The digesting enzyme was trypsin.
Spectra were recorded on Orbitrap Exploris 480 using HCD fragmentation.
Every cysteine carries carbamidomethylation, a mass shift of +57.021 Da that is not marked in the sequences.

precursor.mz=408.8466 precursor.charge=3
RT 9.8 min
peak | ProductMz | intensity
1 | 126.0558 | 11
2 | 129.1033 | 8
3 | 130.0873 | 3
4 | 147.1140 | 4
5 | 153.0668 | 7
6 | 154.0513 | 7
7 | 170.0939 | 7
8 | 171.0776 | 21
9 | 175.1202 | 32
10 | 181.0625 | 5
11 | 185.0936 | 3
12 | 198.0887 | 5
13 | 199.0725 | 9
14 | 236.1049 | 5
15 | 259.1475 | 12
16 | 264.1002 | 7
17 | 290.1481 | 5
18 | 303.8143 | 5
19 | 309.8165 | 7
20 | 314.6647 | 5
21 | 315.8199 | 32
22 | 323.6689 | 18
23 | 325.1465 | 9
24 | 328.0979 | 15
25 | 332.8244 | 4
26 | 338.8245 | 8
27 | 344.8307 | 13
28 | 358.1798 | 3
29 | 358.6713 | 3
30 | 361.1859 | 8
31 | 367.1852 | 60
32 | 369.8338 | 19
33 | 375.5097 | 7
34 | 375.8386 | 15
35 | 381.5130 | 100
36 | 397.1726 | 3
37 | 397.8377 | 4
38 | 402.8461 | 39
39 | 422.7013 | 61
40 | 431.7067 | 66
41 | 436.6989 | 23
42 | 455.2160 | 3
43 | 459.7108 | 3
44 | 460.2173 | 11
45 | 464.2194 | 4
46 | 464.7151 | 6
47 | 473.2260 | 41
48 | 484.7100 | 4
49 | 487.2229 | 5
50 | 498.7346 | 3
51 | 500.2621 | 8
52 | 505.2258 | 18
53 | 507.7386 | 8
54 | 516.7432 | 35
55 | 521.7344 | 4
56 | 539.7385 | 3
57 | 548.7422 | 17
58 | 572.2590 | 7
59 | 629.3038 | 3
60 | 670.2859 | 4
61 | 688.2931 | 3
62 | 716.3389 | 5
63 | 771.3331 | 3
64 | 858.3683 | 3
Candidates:
- QSM[Oxidation]ESERADR, probability 0.99
Modified residues: oxidation on M3
Formula: C45H77N17O21S
Precursor error: -1.7 ppm
Assigned peaks: 175.1202 = y1, 290.1481 = y2, 361.1859 = y3, 259.1475 = y4++, 323.6689 = y5++, 367.1852 = y6++, 431.7067 = y7++, 505.2258 = y8++, 548.7422 = y9++, 500.2621 = y4-NH3, 629.3038 = y5-NH3, 314.6647 = y5-H2O++, 716.3389 = y6-NH3, 358.1798 = y6-H2O++, 358.6713 = y6-NH3++, 422.7013 = y7-H2O++, 473.2260 = y8-CH4SO++, 516.7432 = y9-CH4SO++, 539.7385 = y9-H2O++, 198.0887 = b2-H2O, 199.0725 = b2-NH3, 402.8461 = parent-H2O+++